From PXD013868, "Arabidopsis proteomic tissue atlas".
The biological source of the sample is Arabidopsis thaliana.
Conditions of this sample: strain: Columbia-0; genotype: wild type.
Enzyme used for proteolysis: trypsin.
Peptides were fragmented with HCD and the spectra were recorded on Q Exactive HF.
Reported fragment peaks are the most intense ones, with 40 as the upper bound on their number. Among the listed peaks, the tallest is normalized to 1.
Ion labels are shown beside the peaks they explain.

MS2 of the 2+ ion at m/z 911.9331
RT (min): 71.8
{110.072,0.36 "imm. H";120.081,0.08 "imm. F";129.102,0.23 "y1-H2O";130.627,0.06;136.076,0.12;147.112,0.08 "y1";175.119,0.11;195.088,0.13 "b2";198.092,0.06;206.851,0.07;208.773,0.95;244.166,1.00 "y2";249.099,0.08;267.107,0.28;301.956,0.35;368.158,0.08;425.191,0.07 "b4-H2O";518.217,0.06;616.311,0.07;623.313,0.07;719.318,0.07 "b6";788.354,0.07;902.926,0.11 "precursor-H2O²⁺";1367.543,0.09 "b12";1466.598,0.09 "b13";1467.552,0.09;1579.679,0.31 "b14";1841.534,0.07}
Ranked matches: {"HGFTFESDTDTEVIPK": "good, 90%"}
Calculated monoisotopic mass: 1821.8421 Da
Bond coverage: 6 of 15
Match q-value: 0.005
Protein: Glutamine--fructose-6-phosphate aminotransferase [isomerizing] 1 (GFAT1, Q9LIP9)
Protein positions: 136-151
Organism: Arabidopsis thaliana
Residues whose order the peaks leave open: H1-G2, F3-E6, S7-E12